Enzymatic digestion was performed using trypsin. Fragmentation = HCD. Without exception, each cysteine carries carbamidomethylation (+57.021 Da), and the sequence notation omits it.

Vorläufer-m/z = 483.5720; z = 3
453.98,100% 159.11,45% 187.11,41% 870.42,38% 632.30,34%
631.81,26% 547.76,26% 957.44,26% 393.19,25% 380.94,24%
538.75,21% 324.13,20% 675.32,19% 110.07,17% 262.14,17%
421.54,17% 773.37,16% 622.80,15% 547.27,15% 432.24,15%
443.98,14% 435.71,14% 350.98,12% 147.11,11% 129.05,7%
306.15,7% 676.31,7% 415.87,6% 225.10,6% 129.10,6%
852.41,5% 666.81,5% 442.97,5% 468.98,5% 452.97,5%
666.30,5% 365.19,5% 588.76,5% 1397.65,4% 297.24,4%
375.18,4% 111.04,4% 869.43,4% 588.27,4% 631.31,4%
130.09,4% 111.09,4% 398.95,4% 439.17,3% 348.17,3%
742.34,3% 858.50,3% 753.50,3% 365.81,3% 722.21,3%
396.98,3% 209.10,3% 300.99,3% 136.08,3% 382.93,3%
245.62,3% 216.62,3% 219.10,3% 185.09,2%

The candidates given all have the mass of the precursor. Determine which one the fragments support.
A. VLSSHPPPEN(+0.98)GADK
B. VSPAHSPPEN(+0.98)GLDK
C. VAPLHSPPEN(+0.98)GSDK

(B)
b and y ions that find a matching peak: 3 for A, 12 for B and 3 for C.

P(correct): 0.99
Fragment matches: imm H = 110.07, y1-H2O+ = 129.10, y1-NH3+ = 130.09, y1+ = 147.11, a2+ = 159.11, SP internal = 185.09, b2+ = 187.11, AH internal = 209.10, HS internal = 225.10, y2+ = 262.14, PAH internal = 306.15, SPAH internal = 393.19, y12+++ = 421.54, y4+ = 432.24, y8++ = 435.71, y10-H2O++ = 538.75, y5+ = 547.27, y10++ = 547.76, y12-H2O++ = 622.80, y12++ = 631.81, y13-NH3++ = 666.81, y13++ = 675.32, y6+ = 676.31, y7+ = 773.37, y8-H2O+ = 852.41, y8+ = 870.42